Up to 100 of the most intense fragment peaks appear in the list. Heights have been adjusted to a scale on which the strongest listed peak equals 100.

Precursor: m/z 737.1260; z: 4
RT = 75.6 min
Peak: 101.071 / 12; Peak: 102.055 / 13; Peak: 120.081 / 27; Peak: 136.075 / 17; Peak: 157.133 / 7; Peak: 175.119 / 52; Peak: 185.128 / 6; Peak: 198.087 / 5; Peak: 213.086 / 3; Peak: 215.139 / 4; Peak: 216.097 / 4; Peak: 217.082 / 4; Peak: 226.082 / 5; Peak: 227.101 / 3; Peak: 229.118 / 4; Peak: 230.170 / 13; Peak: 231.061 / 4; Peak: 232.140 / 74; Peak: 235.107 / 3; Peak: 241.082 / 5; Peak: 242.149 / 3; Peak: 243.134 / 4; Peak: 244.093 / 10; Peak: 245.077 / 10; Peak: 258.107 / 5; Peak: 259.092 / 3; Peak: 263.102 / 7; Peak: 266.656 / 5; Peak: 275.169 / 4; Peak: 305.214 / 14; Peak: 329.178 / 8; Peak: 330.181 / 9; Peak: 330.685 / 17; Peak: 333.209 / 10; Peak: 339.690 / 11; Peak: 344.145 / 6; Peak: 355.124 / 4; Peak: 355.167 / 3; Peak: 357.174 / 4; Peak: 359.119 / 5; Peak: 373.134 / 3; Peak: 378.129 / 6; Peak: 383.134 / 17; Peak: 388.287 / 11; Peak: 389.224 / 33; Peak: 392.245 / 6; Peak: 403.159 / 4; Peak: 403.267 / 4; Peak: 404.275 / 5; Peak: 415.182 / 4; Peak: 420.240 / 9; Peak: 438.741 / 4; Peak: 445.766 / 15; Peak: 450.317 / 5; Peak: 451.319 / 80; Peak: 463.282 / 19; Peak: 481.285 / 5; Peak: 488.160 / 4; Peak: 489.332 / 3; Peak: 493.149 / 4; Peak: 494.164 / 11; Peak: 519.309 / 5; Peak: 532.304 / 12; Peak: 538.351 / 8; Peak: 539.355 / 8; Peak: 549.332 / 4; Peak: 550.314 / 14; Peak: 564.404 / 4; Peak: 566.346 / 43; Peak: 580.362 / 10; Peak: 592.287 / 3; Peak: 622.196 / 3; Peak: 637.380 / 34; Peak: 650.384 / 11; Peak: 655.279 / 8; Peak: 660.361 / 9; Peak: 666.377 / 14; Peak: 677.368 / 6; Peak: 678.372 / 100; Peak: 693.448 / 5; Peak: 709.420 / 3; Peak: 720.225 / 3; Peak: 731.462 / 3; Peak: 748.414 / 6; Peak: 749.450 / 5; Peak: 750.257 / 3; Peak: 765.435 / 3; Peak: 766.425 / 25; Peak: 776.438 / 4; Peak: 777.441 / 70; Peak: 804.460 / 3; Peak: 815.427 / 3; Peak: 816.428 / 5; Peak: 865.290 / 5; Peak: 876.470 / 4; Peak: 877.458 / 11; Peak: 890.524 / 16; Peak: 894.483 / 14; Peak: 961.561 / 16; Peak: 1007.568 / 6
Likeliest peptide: [TMTpro]-SASQVLAIDDFDENELQEADK[TMTpro]
Assignment confidence: 99%
Precursor mass error: -1.7 ppm | Matched intensity: 58% | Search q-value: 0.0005 | Order taken from the database: I8-E15
Ions assigned:
| m/z | ion |
|---|---|
| 101.071 | immonium Q |
| 102.055 | immonium E |
| 120.081 | immonium F |
| 157.133 | LA-28 internal |
| 185.128 | LA internal |
| 198.087 | SQ-18 internal |
| 215.139 | EL-28 internal |
| 216.097 | SQ internal |
| 217.082 | DE-28 internal |
| 226.082 | EN-18 internal |
| 229.118 | ID internal |
| 231.061 | DD internal |
| 235.107 | DF-28 internal |
| 242.149 | LQ internal |
| 243.134 | EL internal |
| 244.093 | EN internal |
| 245.077 | DE internal |
| 258.107 | QE internal |
| 263.102 | DF internal |
| 305.214 | intact tag |
| 344.145 | IDD internal |
| 355.124 | ENE-18 internal |
| 357.174 | NEL internal |
| 359.119 | DEN internal |
| 373.134 | ENE internal |
| 378.129 | DDF internal |
| 392.245 | b_1 |
| 415.182 | AIDD internal |
| 438.741 | y_5-18^2 |
| 451.319 | y_1 |
| 463.282 | b_2 |
| 488.160 | DENE internal |
| 532.304 | b_3-18 |
| 550.314 | b_3 |
| 566.346 | y_2 |
| 637.380 | y_3 |
| 660.361 | b_4-18 |
| 678.372 | b_4 |
| 748.414 | y_4-18 |
| 749.450 | a_5 |
| 766.425 | y_4 |
| 777.441 | b_5 |
| 876.470 | y_5-18 |
| 877.458 | y_5-17 |
| 890.524 | b_6 |
| 894.483 | y_5 |
| 961.561 | b_7 |
| 1007.568 | y_6 |

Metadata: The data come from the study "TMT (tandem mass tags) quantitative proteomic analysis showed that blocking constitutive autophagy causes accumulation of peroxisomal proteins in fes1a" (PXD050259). Biological source: Arabidopsis thaliana. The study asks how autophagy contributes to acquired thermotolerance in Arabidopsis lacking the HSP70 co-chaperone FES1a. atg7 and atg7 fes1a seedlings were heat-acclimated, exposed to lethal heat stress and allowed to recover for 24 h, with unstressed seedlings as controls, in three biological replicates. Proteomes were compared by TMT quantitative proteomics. Sample conditions: material: seedlings; medium: MS solid medium. Proteins were cut into peptides with trypsin. Measured on Q Exactive HF (HCD).